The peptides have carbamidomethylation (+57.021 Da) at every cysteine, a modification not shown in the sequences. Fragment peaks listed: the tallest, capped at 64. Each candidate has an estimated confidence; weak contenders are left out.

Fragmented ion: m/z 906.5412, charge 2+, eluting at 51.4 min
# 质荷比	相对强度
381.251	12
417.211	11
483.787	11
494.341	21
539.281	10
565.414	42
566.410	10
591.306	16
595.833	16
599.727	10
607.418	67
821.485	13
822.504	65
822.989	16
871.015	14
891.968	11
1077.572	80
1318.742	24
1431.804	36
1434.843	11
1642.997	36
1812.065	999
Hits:
#1 AVPLLLKPELFSSLER - 90%
Calculated monoisotopic mass: 1811.0557 Da | Error: +6.7 ppm | Matched intensity: 84% | Backbone bonds with an ion: 7 of 15 | Protein match: RagB/SusD domain protein (Fjoh_3944, A5FCW3) | Position in protein: 163-178 | Organism: Flavobacterium johnsoniae | Order not shown by the fragments: P3-L4, P8-F11, S12-R16
Labelled peaks:
  381.25 b4
  494.34 b5
  539.28 y9^2
  591.31 y5
  607.42 b6
  821.49 y14^2
  871.02 y15^2
  1077.57 y9
  1318.74 y11
  1431.80 y12
  1812.07 p

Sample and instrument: The sample derives from Flavobacterium johnsoniae. Membranes pelleted by ultracentrifugation, inner membrane solubilized with N-lauroylsarcosine; FASP trypsin digestion; nanoElute2 60 min gradient, C18 25 cm column; timsTOF Pro PASEF; PEAKS label-free quantification. Protease: trypsin. Instrument: timsTOF Pro.